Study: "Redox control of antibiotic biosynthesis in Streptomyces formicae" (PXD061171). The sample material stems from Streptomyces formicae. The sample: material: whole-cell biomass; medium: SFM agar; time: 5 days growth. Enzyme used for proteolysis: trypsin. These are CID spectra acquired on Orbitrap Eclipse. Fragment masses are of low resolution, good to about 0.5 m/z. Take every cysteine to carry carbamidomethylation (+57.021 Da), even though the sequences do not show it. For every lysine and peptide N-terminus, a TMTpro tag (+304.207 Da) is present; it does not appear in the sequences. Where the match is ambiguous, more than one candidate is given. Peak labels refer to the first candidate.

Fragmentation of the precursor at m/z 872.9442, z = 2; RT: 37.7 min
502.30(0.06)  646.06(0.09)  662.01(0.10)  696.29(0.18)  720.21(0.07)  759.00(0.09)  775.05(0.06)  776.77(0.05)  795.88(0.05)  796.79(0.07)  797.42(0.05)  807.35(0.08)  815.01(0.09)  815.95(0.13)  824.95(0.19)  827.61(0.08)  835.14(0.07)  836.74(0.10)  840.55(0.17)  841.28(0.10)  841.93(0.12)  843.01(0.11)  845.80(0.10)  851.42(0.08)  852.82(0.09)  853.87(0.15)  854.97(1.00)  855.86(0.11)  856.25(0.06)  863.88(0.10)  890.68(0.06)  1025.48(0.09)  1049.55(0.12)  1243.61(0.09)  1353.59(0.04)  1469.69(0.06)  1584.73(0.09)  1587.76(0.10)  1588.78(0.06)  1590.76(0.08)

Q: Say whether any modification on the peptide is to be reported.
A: None to report.

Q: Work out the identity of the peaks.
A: 502.30 [y4] | 696.29 [y6 +GH] | 1025.48 [y9 +SLE] | 1353.59 [y12 +AQE] | 1049.55 [b7] | 1243.61 [b9 +GH] | 1469.69 [b11 +PE] | 863.88 [precursor-18^2+]

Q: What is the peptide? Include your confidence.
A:
- SAQESLEGHPETR	99%

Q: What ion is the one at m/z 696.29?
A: That peak, m/z 696.29, is y6: the last 6 residues (GHPETR), charge 1+.

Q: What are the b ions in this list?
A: b7, b9 and b11.